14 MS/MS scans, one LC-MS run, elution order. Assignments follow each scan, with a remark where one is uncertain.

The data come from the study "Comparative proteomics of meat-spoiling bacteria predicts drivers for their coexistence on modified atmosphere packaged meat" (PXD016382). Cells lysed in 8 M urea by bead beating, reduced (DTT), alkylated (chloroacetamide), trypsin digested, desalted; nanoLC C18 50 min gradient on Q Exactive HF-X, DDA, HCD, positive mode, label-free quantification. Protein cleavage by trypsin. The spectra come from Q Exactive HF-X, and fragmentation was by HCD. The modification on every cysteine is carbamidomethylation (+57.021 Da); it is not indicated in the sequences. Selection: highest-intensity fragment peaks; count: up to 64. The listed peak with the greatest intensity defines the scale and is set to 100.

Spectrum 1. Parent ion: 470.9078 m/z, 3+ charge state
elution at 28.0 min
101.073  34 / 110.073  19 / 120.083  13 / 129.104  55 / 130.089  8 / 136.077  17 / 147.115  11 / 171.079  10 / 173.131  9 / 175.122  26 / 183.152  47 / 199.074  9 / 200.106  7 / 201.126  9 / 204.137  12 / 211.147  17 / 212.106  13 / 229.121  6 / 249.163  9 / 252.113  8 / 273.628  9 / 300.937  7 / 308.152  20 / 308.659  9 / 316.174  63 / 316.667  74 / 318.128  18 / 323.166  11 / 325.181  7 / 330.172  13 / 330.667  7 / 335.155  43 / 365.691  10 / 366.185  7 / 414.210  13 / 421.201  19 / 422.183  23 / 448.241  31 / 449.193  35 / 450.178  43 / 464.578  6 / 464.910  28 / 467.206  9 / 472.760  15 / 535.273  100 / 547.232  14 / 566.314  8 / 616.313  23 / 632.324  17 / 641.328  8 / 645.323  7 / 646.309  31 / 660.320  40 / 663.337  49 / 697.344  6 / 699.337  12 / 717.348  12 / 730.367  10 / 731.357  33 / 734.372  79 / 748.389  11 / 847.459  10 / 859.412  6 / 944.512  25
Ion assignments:
mz,ion
175.122,y1
335.155,y2
448.241,y3
535.273,y4
663.337,y5
734.372,y6
847.459,y7
944.512,y8
472.760,y8²⁺
467.206,b4
748.389,b7
318.128,y2-NH3
645.323,y5-H2O
646.309,y5-NH3
323.166,y5-H2O²⁺
717.348,y6-NH3
199.074,b2-NH3
449.193,b4-H2O
450.178,b4-NH3
547.232,b5-NH3
273.628,b5-H2O²⁺
660.320,b6-NH3
330.172,b6-H2O²⁺
330.667,b6-NH3²⁺
731.357,b7-NH3
365.691,b7-H2O²⁺
366.185,b7-NH3²⁺
859.412,b8-NH3
101.073,a1
464.910,p-H2O³⁺
173.131,internal SI-CO
183.152,internal PI-CO
200.106,internal AQ
201.126,internal SI
211.147,internal PI
252.113,internal NH
110.073,imm(H)
Peptide: QSNHPIAQSICR
ID confidence: very strong, 99%
Other possibilities: none
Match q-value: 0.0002

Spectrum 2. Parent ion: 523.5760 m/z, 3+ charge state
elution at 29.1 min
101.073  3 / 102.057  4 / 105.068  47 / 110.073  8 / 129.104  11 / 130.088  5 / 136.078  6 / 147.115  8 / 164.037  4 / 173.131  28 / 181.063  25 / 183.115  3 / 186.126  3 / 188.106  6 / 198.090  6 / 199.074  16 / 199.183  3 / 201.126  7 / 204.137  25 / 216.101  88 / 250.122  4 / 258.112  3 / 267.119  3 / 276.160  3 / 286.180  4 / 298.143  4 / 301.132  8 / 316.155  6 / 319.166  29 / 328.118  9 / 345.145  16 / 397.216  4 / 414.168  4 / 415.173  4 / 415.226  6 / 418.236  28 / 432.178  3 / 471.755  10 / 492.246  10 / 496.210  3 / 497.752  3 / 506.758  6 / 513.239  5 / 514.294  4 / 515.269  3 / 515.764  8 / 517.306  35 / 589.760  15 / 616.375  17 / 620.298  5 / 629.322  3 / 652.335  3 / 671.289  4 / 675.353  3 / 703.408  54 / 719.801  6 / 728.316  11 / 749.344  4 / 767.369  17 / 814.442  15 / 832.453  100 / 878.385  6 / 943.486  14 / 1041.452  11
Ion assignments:
mz,ion
147.115,y1
276.160,y2
620.298,y5
749.344,y6
878.385,y7
1041.452,y8
589.760,y9²⁺
671.289,y10²⁺
728.316,y11²⁺
129.104,y1-H2O
130.088,y1-NH3
719.801,y11-NH3²⁺
101.073,imm(Q)
102.057,imm(E)
110.073,imm(H)
136.078,imm(Y)
Peptide: INYHYEESEQEK
ID confidence: strong, 90%
Other possibilities: none
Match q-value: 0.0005
Probably mixed in: SQESVVVDGK (2+, m/z 524.28): y2 204.137, b2 216.101, y3 319.166, b3 345.145, y4 418.236, b4 432.178, y5 517.306, y6 616.375, y7 703.408, y8 832.453

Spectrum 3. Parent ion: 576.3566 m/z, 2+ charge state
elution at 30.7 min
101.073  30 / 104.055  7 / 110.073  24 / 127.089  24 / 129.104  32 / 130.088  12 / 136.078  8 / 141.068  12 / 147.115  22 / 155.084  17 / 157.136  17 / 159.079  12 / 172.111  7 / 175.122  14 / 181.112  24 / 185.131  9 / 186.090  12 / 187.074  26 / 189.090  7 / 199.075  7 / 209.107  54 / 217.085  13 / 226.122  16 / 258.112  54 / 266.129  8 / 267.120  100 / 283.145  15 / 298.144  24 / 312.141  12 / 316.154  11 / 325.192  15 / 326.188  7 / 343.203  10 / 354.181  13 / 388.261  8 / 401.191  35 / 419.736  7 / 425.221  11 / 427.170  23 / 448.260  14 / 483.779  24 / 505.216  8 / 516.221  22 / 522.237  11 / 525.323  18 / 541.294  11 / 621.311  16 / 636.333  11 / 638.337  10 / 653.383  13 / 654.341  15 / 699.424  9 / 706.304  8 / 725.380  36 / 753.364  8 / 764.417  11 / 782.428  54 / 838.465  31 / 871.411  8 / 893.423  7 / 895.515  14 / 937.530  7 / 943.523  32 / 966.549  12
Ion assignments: none
Peptide: no reliable match

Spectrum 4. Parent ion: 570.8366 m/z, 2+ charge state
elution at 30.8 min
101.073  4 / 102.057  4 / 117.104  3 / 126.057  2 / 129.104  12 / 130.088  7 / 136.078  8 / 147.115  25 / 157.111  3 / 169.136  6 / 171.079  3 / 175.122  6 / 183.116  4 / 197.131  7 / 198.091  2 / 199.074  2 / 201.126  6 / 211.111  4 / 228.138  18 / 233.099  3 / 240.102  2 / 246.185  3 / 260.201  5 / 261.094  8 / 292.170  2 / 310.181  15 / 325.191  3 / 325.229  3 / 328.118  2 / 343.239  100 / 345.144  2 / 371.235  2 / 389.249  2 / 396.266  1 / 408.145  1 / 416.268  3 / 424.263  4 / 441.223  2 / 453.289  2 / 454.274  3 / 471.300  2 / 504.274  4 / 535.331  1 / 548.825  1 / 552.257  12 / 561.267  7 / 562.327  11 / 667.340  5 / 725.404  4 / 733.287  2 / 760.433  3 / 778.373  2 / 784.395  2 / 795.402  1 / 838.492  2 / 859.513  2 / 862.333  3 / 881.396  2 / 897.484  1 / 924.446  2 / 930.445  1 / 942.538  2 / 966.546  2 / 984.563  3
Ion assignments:
mz,ion
175.122,y1
416.268,y3
984.563,y9
725.404,b7
838.492,b8
966.546,b9
157.111,y1-H2O
562.327,p-NH3²⁺
101.073,imm(Q)
102.057,imm(E)
Peptide: RGPITAEIQR
ID confidence: strong, 90%
Other possibilities: none
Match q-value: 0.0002

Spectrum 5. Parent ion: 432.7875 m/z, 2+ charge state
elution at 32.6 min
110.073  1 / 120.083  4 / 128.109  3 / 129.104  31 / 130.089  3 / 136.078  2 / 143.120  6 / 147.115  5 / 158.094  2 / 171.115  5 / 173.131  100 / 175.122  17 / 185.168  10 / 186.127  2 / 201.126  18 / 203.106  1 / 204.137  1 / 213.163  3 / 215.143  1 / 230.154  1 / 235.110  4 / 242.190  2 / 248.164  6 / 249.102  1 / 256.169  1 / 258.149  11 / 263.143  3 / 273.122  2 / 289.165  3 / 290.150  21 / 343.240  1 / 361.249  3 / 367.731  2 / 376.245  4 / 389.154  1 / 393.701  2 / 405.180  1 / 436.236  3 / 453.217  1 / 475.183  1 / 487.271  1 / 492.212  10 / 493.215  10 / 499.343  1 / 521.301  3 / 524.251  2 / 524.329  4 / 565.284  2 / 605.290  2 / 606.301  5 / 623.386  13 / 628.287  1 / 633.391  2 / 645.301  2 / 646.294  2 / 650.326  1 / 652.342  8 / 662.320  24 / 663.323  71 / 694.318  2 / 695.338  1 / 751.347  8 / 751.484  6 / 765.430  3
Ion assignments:
mz,ion
147.115,y1
248.164,y2
361.249,y3
623.386,y5
751.484,y6
376.245,y6²⁺
242.190,b2
129.104,y1-H2O
130.089,y1-NH3
230.154,y2-H2O
343.240,y3-H2O
367.731,y6-NH3²⁺
136.078,imm(Y)
Peptide: IKVYITK
ID confidence: strong, 90%
Other possibilities: none
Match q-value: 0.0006
Probably mixed in: SLGLSDDR (2+, m/z 431.72): y1 175.122, b2 201.126, b3 258.149, y2 290.150, y3 405.180, y4 492.212, y6 662.320

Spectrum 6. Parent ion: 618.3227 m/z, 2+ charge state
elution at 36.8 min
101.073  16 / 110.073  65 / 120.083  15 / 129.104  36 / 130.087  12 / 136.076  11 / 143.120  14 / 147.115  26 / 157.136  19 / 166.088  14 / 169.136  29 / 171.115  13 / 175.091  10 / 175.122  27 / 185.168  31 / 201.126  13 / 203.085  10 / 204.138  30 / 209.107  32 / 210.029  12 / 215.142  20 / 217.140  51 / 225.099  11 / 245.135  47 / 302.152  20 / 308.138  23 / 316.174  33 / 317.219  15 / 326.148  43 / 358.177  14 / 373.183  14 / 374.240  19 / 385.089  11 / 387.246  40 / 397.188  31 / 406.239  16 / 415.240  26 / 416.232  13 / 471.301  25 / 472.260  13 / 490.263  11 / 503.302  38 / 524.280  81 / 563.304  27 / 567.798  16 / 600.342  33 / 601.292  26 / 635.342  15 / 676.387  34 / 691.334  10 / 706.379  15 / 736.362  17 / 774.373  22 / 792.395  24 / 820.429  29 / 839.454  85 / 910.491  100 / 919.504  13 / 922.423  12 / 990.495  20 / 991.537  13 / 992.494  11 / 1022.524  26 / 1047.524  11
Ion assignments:
mz,ion
175.122,y1
416.232,y4
563.304,y5
676.387,y6
839.454,y7
910.491,y8
524.280,y9²⁺
567.798,y10²⁺
326.148,b3
397.188,b4
308.138,b3-H2O
110.073,imm(H)
120.083,imm(F)
136.076,imm(Y)
Peptide: TSHAYLFSGPR
ID confidence: very strong, 99%
Other possibilities: none
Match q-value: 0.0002

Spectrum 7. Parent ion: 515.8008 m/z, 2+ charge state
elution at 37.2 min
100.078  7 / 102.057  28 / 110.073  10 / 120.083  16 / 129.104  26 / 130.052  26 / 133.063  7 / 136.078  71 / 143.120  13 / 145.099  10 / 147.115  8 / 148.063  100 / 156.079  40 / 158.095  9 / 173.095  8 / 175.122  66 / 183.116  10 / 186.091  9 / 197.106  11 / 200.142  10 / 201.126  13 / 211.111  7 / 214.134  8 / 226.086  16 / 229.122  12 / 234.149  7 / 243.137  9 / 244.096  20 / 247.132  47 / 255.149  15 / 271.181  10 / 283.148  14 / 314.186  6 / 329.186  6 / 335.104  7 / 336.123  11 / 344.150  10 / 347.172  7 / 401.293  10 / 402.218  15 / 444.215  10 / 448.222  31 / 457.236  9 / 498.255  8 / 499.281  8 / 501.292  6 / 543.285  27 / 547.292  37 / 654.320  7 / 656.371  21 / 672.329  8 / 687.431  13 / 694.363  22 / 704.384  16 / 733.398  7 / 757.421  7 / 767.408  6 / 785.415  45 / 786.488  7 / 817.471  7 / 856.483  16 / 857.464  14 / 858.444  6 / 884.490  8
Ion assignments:
mz,ion
175.122,y1
704.384,y6
817.471,y7
214.134,b2
856.483,b8
158.095,y1-NH3
197.106,b2-NH3
120.083,imm(F)
Peptide: GRIPVFADR
ID confidence: strong, 90%
Other possibilities: none
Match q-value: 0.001

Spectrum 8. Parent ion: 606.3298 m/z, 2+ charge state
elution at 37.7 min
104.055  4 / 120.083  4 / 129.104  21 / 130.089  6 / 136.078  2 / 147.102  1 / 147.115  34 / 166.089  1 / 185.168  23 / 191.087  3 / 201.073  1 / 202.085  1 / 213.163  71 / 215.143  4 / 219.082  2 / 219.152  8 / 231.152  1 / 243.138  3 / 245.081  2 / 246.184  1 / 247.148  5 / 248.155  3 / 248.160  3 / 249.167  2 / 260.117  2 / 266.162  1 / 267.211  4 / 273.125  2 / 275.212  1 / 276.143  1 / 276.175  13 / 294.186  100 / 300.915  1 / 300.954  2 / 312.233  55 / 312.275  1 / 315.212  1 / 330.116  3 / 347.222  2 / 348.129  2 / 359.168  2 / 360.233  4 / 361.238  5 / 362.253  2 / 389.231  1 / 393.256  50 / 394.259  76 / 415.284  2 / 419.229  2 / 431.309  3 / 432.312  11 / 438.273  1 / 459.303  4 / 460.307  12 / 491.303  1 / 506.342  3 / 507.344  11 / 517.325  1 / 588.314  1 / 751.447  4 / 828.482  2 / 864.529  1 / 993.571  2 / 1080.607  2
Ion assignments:
mz,ion
147.115,y1
275.212,y2
438.273,y3
751.447,y6
864.529,y7
993.571,y8
1080.607,y9
219.082,b2
348.129,b3
129.104,y1-H2O
130.089,y1-NH3
201.073,b2-H2O
330.116,b3-H2O
191.087,a2
104.055,imm(M)
136.078,imm(Y)
Peptide: MSEIAEIYKK
ID confidence: strong, 90%
Other possibilities: none
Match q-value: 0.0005

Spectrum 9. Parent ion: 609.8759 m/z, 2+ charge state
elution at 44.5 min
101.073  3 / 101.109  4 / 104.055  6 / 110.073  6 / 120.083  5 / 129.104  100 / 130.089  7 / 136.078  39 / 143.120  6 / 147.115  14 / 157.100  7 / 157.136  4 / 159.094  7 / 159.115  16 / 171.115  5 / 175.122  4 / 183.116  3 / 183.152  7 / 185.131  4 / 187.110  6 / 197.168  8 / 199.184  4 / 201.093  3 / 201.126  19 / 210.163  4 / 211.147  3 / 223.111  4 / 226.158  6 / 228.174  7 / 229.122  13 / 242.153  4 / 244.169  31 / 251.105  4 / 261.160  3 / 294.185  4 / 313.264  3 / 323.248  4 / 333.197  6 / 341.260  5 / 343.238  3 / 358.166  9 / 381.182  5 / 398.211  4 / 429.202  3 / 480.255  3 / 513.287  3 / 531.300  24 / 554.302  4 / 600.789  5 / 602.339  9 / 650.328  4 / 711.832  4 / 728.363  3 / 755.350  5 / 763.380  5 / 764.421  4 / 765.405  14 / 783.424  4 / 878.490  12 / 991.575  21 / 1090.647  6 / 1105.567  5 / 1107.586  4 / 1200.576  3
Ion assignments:
mz,ion
147.115,y1
333.197,y2
531.300,y4
602.339,y5
765.405,y6
878.490,y7
991.575,y8
1090.647,y9
228.174,b2
341.260,b3
129.104,y1-H2O
130.089,y1-NH3
513.287,y4-H2O
210.163,b2-H2O
211.147,b2-NH3
323.248,b3-H2O
101.109,a1
313.264,a3
136.078,imm(Y)
159.094,imm(W)
Peptide: KVILYAPTWK
ID confidence: very strong, 99%
Other possibilities: none
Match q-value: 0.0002

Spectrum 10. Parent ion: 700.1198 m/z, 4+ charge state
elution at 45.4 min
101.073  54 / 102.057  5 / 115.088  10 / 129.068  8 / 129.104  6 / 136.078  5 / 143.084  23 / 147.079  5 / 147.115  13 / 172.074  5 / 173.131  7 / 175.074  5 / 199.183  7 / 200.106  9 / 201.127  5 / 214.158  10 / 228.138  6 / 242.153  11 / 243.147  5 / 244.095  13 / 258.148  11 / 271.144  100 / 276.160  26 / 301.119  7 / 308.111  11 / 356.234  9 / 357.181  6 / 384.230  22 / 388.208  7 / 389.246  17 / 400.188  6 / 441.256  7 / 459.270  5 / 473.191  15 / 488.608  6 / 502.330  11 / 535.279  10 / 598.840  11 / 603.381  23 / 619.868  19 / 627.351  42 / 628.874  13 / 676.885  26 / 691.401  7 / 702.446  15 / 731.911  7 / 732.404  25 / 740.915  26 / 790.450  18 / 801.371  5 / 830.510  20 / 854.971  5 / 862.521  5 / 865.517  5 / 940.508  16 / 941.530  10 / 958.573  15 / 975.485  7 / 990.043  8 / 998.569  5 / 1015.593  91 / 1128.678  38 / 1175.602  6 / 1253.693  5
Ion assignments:
mz,ion
147.115,y1
865.517,y7
598.840,y10²⁺
1253.693,y11
627.351,y11²⁺
676.885,y12²⁺
740.915,y13²⁺
790.450,y14²⁺
854.971,y15²⁺
940.508,y17²⁺
990.043,y18²⁺
175.074,b2
975.485,b10
129.104,y1-H2O
441.256,y4-H2O
731.911,y13-H2O²⁺
732.404,y13-NH3²⁺
244.095,b3-H2O
357.181,b4-H2O
801.371,b8-H2O
147.079,a2
301.119,internal GNE
400.188,internal VGNE
101.073,imm(Q)
102.057,imm(E)
136.078,imm(Y)
Peptide: SSSIEESVVGNEVQVGPYAHLRPQSK
ID confidence: strong, 90%
Other possibilities: none
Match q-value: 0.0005
Probably mixed in: AAQLGQQVTLIEK (2+, m/z 699.91): b2 143.084, b3 271.144, y2 276.160, b4 384.230, y3 389.246, y4 502.330, y5 603.381, y6 702.446, y7 830.510, y8 958.573, y9 1015.593, y10 1128.678

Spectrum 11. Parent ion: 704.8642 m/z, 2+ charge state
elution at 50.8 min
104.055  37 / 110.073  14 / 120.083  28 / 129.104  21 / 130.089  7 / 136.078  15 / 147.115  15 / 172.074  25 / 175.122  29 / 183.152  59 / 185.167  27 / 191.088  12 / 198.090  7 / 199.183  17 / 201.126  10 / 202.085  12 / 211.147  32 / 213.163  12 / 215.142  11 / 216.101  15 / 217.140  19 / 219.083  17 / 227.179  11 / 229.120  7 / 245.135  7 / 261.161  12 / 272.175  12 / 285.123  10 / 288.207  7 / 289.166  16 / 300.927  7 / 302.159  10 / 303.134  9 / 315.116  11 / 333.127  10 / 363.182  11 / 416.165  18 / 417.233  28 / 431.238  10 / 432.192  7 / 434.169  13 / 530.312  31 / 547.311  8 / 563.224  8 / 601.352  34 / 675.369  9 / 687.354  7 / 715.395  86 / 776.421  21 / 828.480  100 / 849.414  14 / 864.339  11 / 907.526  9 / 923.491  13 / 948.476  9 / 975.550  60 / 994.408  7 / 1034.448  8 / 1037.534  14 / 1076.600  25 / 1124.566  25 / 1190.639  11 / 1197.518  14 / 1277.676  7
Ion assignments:
mz,ion
175.122,y1
289.166,y2
530.312,y4
601.352,y5
715.395,y6
828.480,y7
975.550,y8
1076.600,y9
1190.639,y10
1277.676,y11
219.083,b2
333.127,b3
315.116,b3-H2O
416.165,b4-H2O
191.088,a2
198.090,internal NT-H2O
202.085,internal SN
216.101,internal NT
285.123,internal SNT-H2O
303.134,internal SNT
104.055,imm(M)
120.083,imm(F)
Peptide: MSNTFLNAIQNR
ID confidence: very strong, 99%
Other possibilities: none
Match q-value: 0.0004
Probably mixed in: GNISNFTQLAGMR (2+, m/z 704.86): b2 172.074, y5 547.311, y6 675.369, y7 776.421, y8 923.491, y9 1037.534, y10 1124.566

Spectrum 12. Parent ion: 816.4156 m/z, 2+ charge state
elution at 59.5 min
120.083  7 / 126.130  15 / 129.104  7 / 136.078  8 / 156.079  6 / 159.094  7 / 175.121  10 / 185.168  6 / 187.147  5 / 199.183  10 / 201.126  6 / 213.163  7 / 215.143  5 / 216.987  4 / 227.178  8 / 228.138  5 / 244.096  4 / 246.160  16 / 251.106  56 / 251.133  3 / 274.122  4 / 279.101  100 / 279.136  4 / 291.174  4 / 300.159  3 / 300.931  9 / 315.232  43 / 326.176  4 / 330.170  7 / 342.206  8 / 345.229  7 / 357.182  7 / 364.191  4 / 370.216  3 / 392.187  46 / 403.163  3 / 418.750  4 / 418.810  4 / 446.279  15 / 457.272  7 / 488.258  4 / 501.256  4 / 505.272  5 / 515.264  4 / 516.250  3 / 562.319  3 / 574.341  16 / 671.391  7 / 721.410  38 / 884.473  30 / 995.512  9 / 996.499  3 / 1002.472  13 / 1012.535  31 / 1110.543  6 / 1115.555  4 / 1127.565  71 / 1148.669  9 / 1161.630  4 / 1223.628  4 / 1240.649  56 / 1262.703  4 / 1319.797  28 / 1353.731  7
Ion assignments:
mz,ion
175.121,y1
246.160,y2
345.229,y3
446.279,y4
574.341,y5
721.410,y6
884.473,y7
1012.535,y8
1127.565,y9
1240.649,y10
1353.731,y11
279.101,b2
392.187,b3
505.272,b4
995.512,y8-NH3
1110.543,y9-NH3
1223.628,y10-NH3
251.106,a2
364.191,a3
199.183,internal IL-CO
201.126,internal TV
227.178,internal IL
244.096,internal DQ
342.206,internal ILD
357.182,internal LDQ
120.083,imm(F)
136.078,imm(Y)
Peptide: DYILDQYFQTVAR
ID confidence: very strong, 99%
Other possibilities: none
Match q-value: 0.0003

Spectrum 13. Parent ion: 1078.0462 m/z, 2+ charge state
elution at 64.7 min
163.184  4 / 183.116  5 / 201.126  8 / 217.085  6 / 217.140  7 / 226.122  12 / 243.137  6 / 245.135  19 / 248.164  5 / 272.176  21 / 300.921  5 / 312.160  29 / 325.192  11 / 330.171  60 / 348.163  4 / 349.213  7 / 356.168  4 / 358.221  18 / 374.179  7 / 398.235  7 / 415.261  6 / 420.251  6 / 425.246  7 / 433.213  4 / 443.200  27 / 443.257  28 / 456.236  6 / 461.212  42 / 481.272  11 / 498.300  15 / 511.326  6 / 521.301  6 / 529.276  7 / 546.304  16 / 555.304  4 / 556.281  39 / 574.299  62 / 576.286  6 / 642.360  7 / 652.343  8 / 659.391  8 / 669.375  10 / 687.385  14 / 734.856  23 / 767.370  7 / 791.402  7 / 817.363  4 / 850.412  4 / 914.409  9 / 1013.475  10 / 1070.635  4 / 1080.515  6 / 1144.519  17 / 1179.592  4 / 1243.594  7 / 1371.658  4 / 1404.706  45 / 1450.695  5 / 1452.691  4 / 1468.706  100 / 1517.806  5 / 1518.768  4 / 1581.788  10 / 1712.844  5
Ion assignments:
mz,ion
248.164,y2
349.213,y3
420.251,y4
521.301,y5
652.343,y6
767.370,y7
914.409,y8
1013.475,y9
1144.519,y10
1243.594,y11
1371.658,y12
1468.706,y13
734.856,y13²⁺
1581.788,y14
791.402,y14²⁺
1712.844,y15
201.126,b2
330.171,b3
443.257,b4
574.299,b5
687.385,b6
850.412,y8-CH4SO
1080.515,y10-CH4SO
1179.592,y11-CH4SO
1404.706,y13-CH4SO
1450.695,y13-H2O
183.116,b2-H2O
312.160,b3-H2O
425.246,b4-H2O
669.375,b6-H2O
415.261,a4
546.304,a5
659.391,a6
217.085,internal SE
217.140,internal LM-CO
226.122,internal PQ
243.137,internal EL
245.135,internal LM
325.192,internal PQV
356.168,internal ELM-H2O
358.221,internal LML
374.179,internal ELM
456.236,internal PQVM
461.212,internal SELM
555.304,internal PQVMV
Peptide: ISELMLPQVMVM(+15.99)DMTATTK
ID confidence: very strong, 99%
Other possibilities: none
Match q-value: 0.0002

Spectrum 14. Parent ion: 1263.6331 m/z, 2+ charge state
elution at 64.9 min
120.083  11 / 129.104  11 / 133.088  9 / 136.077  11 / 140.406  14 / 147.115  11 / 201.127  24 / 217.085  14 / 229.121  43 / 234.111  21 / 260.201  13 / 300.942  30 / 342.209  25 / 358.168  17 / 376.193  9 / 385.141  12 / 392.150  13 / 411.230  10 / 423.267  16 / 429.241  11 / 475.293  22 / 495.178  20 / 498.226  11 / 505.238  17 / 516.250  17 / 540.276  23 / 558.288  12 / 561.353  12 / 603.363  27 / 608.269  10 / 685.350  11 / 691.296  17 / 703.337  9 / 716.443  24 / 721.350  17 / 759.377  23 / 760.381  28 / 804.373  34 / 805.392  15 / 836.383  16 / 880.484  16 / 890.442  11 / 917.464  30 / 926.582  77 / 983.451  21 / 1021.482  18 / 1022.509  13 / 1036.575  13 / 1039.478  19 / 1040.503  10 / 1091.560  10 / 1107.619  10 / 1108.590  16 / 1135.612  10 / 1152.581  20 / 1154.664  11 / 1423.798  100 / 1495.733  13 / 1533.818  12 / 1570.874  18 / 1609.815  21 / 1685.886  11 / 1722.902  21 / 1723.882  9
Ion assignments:
mz,ion
147.115,y1
260.201,y2
423.267,y3
880.484,y8
1036.575,y10
1107.619,y11
1609.815,y15
1722.902,y16
129.104,y1-H2O
136.077,imm(Y)
Peptide: TEDPM(+15.99)TIINQMEAGVSAEAVYIK
ID confidence: strong, 90%
Other possibilities: none
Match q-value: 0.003